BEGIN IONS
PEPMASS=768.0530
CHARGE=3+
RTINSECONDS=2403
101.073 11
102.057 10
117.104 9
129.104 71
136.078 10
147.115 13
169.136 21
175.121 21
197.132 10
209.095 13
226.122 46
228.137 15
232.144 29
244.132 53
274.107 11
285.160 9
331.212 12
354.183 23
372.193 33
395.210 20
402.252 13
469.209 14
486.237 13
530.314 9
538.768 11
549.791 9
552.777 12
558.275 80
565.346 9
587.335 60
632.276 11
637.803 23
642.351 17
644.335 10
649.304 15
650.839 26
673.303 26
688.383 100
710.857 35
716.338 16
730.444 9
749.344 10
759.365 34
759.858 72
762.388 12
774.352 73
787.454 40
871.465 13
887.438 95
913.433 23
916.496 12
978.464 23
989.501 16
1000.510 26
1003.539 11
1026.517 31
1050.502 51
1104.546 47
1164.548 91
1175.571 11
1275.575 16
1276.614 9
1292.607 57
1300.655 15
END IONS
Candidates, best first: {"SQNIHTTMITGDSEVTGQAVGR": 0.99}
Modifications: none
Elemental formula: C93H156N30O36S
Precursor mass error: +15.3 ppm
Share of listed intensity explained: 25%
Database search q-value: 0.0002
Fragment ions: 688.383 is y7 | 587.335 is y6 | 787.454 is y8 | 1026.517 is b9 | 232.144 is y2 | 913.433 is b8 | 175.121 is y1 | 228.137 is int. AVG | 402.252 is y4 | 916.496 is y9 | 331.212 is y3 | 274.107 is int. TGD | 1175.571 is y12 | 1003.539 is y10 | 101.073 is imm. Q | 749.344 is b14-H2O++ | 102.057 is imm. E | 530.314 is y5
Probably mixed in: DKQNYLTDYGYR [z=2] - 244.132 is b2 | 372.193 is b3 | 395.210 is y3 | 486.237 is b4 | 558.275 is y4 | 649.304 is b5 | 673.303 is y5 | 762.388 is b6 | 774.352 is y6 | 887.438 is y7 | 978.464 is b8 | 1050.502 is y8 | 1164.548 is y9 | 1292.607 is y10

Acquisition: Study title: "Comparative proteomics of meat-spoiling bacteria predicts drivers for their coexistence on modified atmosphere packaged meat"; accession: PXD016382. Sample conditions: material: bacterial cells; medium: meat simulation medium; time: exponential growth phase. The enzyme used for digestion was trypsin. The spectra come from Q Exactive HF-X, and fragmentation was by HCD.